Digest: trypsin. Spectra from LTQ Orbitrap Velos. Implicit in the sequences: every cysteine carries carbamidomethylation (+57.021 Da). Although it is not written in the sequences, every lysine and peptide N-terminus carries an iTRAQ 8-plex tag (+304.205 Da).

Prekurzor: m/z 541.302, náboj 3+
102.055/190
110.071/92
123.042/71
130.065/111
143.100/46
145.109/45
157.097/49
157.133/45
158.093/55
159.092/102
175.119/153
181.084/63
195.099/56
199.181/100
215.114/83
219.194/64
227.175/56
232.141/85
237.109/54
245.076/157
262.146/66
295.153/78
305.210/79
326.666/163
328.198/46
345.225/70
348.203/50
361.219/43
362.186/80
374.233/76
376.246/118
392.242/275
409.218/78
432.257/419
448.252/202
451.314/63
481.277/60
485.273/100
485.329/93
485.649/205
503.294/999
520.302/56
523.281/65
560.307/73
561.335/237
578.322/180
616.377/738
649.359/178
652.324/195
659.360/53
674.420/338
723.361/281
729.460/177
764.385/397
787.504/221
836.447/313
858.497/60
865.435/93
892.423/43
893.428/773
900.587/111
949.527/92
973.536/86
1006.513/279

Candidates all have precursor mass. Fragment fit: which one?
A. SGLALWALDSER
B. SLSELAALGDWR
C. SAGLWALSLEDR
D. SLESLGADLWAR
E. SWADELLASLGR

Selected: E, SWADELLASLGR. Matching b and y ions: 2 for A, 2 for B, 3 for C, 2 for D and 15 for E.

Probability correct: 0.99
Annotation: 503.294 is y5, 893.428 is b5, 616.377 is y6, 432.257 is y4, 764.385 is b4, 1006.513 is b6, 392.242 is b1, 102.055 is imm(E), 578.322 is b2, 649.359 is b3, 729.460 is y7, 245.076 is internal DE, 175.119 is y1, 159.092 is imm(W), 199.181 is internal LL-CO, 865.435 is a5, 973.536 is y9, 232.141 is y2, 215.114 is y2-NH3, 305.210 is tag ion, 560.307 is b2-H2O, 345.225 is y3, 858.497 is y8, 227.175 is internal LL, 158.093 is y1-NH3, 328.198 is y3-NH3